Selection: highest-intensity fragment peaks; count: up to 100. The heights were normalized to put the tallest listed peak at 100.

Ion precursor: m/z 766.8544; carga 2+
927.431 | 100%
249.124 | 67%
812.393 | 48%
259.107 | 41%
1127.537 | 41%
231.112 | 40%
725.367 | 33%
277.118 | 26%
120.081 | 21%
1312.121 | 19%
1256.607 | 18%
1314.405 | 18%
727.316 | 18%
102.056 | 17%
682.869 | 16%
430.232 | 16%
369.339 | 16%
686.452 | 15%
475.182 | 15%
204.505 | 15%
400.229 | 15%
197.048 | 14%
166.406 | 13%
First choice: EFESLDSGGGPGPQR
Chance of being right: 0.85
Alternative assignments: something unlisted 0.15
Modifications: none
Elemental formula: C64H97N19O25
Calculated mass: 1531.6903 Da
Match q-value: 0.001
From protein: RNA-binding protein 8A (LOC112284639, A0A2K1KA33)
Protein's organism: Physcomitrium patens
Order taken from the database: E1-F2, S4-L5, G8-G12, P13-R15
Peak labels: 400.229 (y3); 725.367 (y8); 812.393 (y9); 927.431 (y10); 1127.537 (y12); 1256.607 (y13); 277.118 (b2); 259.107 (b2-H2O); 475.182 (b4-H2O); 102.056 (a1); 249.124 (a2); 120.081 (Imm-F)

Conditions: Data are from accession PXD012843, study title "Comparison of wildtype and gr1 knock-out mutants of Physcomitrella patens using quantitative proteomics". Organism(s): Physcomitrium patens. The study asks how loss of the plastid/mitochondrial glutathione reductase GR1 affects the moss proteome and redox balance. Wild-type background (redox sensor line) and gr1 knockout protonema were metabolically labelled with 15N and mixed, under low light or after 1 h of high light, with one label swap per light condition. Protease: trypsin. Mass spectrometer: Q Exactive. Fragmentation method: HCD.